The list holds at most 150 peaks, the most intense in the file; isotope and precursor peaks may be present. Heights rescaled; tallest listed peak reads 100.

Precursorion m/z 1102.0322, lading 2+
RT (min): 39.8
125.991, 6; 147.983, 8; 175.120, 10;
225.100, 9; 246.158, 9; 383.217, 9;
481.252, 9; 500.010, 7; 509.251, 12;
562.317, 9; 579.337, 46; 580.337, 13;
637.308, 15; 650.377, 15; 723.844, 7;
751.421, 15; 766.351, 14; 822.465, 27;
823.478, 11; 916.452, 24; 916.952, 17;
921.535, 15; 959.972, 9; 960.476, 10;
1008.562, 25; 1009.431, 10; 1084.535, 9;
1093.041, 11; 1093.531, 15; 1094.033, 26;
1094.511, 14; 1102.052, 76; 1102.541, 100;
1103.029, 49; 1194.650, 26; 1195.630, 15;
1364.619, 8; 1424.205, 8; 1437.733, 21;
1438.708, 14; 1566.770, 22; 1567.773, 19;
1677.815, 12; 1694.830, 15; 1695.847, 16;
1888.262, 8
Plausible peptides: {"GNLSHQENEWSVATAPVHAR": 0.99}
PTMs: none; Theoretical neutral mass: 2202.0566 Da; Share of listed intensity explained: 55%; Bonds covered: 15 of 19; From protein: Two-component response regulator-like APRR1 (APRR1, Q9LKL2); Protein's organism: Arabidopsis thaliana; Residues whose order the peaks leave open: G1-L3, N8-E9, P16-V17
Assigned peaks: {"175.120": "y1", "225.100": "int(SH)", "246.158": "y2", "383.217": "y3", "481.252": "a5", "509.251": "b5", "562.317": "y5-NH3", "579.337": "y5", "580.337": "y5 13C", "637.308": "b6", "650.377": "y6", "751.421": "y7", "766.351": "b7", "822.465": "y8", "916.452": "y16++", "916.952": "y16++ 13C", "921.535": "y9", "959.972": "y17++", "960.476": "y17++ 13C", "1008.562": "y10", "1009.431": "b9", "1093.041": "precursor-H2O++", "1194.650": "y11", "1437.733": "y13", "1566.770": "y14", "1567.773": "y14 13C", "1677.815": "y15-NH3", "1694.830": "y15", "1695.847": "y15 13C"}

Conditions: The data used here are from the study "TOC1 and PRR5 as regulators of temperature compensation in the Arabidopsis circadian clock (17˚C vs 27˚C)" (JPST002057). Species: Arabidopsis thaliana. The digestion used trypsin. The measurements used Orbitrap Exploris 480 as the mass spectrometer and HCD for fragmentation.